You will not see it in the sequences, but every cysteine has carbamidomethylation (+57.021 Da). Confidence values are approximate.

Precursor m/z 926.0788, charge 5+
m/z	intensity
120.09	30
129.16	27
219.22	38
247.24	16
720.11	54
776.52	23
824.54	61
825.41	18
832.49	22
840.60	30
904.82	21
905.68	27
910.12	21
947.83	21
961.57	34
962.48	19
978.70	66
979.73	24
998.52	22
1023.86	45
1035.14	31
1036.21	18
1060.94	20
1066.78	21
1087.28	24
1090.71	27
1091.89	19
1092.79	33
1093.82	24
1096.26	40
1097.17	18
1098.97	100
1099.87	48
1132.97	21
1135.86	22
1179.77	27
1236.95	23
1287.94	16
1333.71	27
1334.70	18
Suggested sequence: VFDEFKPLVEEPQNLIKQNCELFEQLGEYKFQ(deam)NALLVR
ID confidence: possible, 50%
Other possibilities: VFDEFKPLVEEPQNLIKQNCELFEQLGEYKFQN(deam)ALLVR [unlikely, 30%]
Positional isomers that this scan does not fully resolve.
Neutral mass: 4625.358 Da
Labelled peaks (best match): 120.09: imm. F, 219.22: a2, 247.24: b2, 720.11: y12(2+), 776.52: y13(2+), 840.60: y14(2+), 947.83: y23(3+), 961.57: y8, 962.48: y8 iso1, 978.70: y16(2+), 1023.86: y25(3+), 1035.14: y17(2+), 1098.97: y27(3+), 1179.77: y19(2+), 1236.95: y20(2+), 1287.94: y32(3+), 1333.71: b11, 1334.70: b11 iso1

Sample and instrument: This one is from Homo sapiens. The digesting enzyme was trypsin. Fragmentation was carried out by HCD, with Orbitrap Fusion Lumos as the instrument. Fragment tolerance: 0.5 m/z.